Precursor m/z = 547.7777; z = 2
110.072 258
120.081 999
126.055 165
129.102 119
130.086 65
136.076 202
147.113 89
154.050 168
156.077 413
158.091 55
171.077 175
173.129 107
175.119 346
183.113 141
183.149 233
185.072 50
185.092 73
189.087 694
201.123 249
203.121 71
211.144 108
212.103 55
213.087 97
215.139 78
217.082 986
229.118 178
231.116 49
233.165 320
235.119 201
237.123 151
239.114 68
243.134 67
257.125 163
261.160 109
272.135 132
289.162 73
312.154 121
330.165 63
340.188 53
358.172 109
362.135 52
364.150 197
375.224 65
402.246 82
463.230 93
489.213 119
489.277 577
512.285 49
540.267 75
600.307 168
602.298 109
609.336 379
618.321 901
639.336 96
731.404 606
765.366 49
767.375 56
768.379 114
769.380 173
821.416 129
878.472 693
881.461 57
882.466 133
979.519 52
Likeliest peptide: SEFLESLNR [near certain]
Mods: none; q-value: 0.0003; Residues whose order the peaks leave open: S1-E2
Assigned peaks: 120.081 [imm F]; 217.082 [b2]; 618.321 [y5]; 189.087 [a2]; 878.472 [y7]; 731.404 [y6]; 489.277 [y4]; 175.119 [y1]; 233.165 [internal-FL-CO]; 201.123 [internal-SL]; 364.150 [b3]; 600.307 [y5-H2O]; 183.113 [internal-SL-H2O]; 272.135 [y2-NH3]; 312.154 [internal-LES-H2O]; 261.160 [internal-FL]; 173.129 [internal-SL-CO]; 402.246 [y3]; 215.139 [internal-LE-CO]; 289.162 [y2]; 243.134 [internal-LE]; 330.165 [internal-LES]; 158.091 [y1-NH3]

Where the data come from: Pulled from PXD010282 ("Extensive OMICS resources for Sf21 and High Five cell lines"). The study's record names Spodoptera frugiperda and Trichoplusia ni. Experimental condition: strain: Sf21; material: cells; extract: tryptic peptides, high pH reversed-phase prefractionated; method: MaxQuant Andromeda peak list, HCD FTMS. Digestion: trypsin. Fragment peaks have been charge-reduced to 1+ wherever their charge could be determined.